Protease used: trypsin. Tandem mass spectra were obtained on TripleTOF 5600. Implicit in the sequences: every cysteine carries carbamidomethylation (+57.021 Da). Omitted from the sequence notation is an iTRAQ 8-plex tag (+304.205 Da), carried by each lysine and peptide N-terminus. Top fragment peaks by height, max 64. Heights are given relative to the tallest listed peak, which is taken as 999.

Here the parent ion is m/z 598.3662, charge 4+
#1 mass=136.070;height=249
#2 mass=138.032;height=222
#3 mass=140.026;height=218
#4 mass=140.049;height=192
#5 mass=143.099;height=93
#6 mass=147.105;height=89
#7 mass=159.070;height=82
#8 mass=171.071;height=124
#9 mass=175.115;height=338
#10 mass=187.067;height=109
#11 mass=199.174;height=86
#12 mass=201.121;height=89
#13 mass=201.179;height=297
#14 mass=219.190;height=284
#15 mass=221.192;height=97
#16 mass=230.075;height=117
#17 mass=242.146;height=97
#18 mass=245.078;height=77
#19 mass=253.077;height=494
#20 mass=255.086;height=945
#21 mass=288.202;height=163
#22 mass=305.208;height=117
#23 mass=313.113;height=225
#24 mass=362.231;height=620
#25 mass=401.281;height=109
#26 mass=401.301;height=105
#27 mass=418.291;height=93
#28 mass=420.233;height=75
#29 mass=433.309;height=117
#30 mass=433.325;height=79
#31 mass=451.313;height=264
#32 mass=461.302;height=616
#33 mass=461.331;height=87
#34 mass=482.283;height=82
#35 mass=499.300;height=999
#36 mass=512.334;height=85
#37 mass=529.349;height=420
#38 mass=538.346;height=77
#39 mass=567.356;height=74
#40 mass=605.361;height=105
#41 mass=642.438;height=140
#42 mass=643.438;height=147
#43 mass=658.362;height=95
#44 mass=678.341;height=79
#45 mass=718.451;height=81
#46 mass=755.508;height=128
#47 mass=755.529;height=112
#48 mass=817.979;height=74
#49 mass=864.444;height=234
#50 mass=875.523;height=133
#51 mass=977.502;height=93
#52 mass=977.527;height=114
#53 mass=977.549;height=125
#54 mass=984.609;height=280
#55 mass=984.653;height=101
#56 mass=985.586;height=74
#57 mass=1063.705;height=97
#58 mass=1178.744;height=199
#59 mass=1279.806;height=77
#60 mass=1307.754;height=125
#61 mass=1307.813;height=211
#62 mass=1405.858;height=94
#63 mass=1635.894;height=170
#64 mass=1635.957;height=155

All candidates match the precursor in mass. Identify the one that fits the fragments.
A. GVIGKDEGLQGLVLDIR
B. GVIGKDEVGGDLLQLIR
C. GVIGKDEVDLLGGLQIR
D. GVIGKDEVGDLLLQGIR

B = GVIGKDEVGGDLLQLIR. Ion matches (b and y): 6 for A, 11 for B, 8 for C and 6 for D.

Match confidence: near certain
Matched peaks: 230.075 [GGD internal] | 288.202 [y2] | 362.231 [b1] | 401.281 [y3] | 433.309 [a2] | 461.302 [b2] | 529.349 [y4] | 642.438 [y5] | 755.508 [y6] | 1063.705 [b5] | 1178.744 [b6] | 1307.754 [b7] | 1635.894 [b11]